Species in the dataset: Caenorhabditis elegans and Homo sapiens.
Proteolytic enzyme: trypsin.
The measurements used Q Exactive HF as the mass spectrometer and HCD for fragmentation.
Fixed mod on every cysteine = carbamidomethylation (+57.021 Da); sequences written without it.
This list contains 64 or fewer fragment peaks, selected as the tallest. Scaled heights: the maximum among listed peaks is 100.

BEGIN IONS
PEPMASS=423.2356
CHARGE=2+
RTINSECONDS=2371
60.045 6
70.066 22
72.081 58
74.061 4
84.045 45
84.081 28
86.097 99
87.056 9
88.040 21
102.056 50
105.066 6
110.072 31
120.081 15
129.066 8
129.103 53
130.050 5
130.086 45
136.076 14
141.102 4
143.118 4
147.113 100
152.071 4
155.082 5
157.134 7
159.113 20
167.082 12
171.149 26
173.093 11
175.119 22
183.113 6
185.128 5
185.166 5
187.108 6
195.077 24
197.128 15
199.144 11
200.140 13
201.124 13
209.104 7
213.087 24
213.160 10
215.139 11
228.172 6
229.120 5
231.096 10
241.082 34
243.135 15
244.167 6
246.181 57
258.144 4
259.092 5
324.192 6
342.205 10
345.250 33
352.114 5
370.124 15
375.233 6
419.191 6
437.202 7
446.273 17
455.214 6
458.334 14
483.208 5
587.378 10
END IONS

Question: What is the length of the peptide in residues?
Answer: 7 residues long.

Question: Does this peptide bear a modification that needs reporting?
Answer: No modifications to list.

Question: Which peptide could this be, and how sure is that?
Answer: EEEIVVK
Reliability: 0.98

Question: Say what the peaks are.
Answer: {"147.113": "y1", "86.097": "Imm-L/I", "72.081": "Imm-V", "246.181": "y2", "129.103": "y1-H2O", "102.056": "a1", "130.086": "y1-NH3", "84.045": "Imm-E-H2O", "241.082": "b2-H2O", "345.250": "y3", "84.081": "Imm-K-NH3", "171.149": "int. VV-CO", "370.124": "b3-H2O", "243.135": "int. EI", "458.334": "y4", "215.139": "int. EI-CO", "199.144": "int. VV", "213.160": "int. IV", "587.378": "y5", "231.096": "a2", "342.205": "int. EIV", "228.172": "y2-H2O", "324.192": "int. EIV-H2O", "483.208": "b4-H2O", "185.166": "int. IV-CO", "259.092": "b2"}